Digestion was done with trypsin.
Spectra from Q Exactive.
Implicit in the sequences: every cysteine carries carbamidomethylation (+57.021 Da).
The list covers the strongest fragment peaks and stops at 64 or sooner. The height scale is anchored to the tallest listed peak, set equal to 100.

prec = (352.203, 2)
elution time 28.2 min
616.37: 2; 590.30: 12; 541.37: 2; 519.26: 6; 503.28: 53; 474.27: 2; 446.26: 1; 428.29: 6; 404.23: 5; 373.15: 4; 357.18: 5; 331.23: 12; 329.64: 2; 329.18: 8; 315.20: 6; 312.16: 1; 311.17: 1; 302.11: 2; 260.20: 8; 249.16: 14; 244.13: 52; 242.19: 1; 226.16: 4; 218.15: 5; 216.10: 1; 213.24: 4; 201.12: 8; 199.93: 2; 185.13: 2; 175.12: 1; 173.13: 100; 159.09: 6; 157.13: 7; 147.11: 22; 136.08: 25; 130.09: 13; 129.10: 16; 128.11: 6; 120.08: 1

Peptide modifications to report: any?
No, none.

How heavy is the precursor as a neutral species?
Neutral mass = 2 × (m/z − 1.00728) = 702.391 Da.

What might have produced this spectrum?
SLGDALK, near certain, 99%

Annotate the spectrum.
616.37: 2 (y6); 590.30: 12 (none); 541.37: 2 (none); 519.26: 6 (none); 503.28: 53 (y5); 474.27: 2 (none); 446.26: 1 (y4); 428.29: 6 (none); 404.23: 5 (none); 373.15: 4 (none); 357.18: 5 (internal LGDA); 331.23: 12 (y3); 329.64: 2 (none); 329.18: 8 (none); 315.20: 6 (none); 312.16: 1 (none); 311.17: 1 (none); 302.11: 2 (none); 260.20: 8 (y2); 249.16: 14 (none); 244.13: 52 (none); 242.19: 1 (y2-H2O); 226.16: 4 (none); 218.15: 5 (none); 216.10: 1 (none); 213.24: 4 (none); 201.12: 8 (b2); 199.93: 2 (none); 185.13: 2 (internal AL); 175.12: 1 (none); 173.13: 100 (a2); 159.09: 6 (none); 157.13: 7 (internal AL-CO); 147.11: 22 (y1); 136.08: 25 (none); 130.09: 13 (y1-NH3); 129.10: 16 (y1-H2O); 128.11: 6 (none); 120.08: 1 (none)

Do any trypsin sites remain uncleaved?
No missed cleavages.

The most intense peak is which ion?
The identity of the m/z 173.13 peak is a2: the first 2 residues (SL), charge 1+, minus CO.

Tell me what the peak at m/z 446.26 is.
The peak at m/z 446.26 is assigned to y4, which represents the last 4 residues (DALK), charge 1+.